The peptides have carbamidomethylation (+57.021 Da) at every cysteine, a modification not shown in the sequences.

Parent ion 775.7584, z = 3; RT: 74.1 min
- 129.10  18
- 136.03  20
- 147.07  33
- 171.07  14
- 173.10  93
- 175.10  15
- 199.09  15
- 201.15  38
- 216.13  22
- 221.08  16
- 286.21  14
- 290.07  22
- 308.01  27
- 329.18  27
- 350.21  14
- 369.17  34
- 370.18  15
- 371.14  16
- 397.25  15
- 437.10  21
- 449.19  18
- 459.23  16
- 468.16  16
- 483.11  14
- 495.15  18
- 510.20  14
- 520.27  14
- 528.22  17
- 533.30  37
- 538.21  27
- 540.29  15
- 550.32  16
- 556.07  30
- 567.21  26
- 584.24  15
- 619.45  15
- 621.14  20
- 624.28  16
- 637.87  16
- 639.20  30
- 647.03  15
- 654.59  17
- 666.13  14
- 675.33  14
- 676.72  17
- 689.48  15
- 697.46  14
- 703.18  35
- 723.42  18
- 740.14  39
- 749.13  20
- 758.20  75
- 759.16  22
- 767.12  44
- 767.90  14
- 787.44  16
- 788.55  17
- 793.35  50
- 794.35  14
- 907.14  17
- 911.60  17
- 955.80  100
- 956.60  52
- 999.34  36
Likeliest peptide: TVQSPGAAVHPVAAQSTGVVVPPR
Conf.: 0.99
Close rivals: none
PTMs: none | Formula: C102H169N31O31 | Calculated mass: 2324.2601 Da | Precursor error: -2.9 ppm | Backbone bonds with an ion: 13 of 23 | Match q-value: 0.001 | Protein: Armadillo repeat-containing X-linked protein 2 (Armcx2, Q6A058) | Protein positions: 295-318 | Neutral mass: 2324.253 Da | Residues the ladder does not order: T1-V2, G6-V9, P11-A13, A14-Q15, S16-T17, G18-V19
Explained peaks: 955.80 (y(20)(2+)); 173.10 (a(2)); 758.20 (y(15)(2+)); 201.15 (b(2)); 999.34 (y(21)(2+)); 369.17 (y(3)); 556.07 (y(11)(2+)); 329.18 (b(3)); 567.21 (y(5)); 723.42 (y(7)); 495.15 (b(5)-H2O); 911.60 (y(9)); 907.14 (y(19)(2+)); 624.28 (b(7)-NH3); 550.32 (y(5)-NH3); 468.16 (y(4)); 689.48 (y(14)(2+)); 175.10 (y(1))

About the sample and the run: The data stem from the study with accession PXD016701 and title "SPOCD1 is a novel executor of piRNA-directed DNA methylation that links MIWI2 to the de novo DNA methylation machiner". Sample from Mus musculus. Experimental condition: material: foetal testis; time: embryonic day 16.5; genotype: Spocd1 HA-tagged (Spocd1HA/+); treatment: benzonase; extract: anti-HA immunoprecipitation. Digestion: trypsin. How were the spectra acquired? On Orbitrap Fusion Lumos, using HCD. Expect fragment mass errors of up to 0.5 m/z.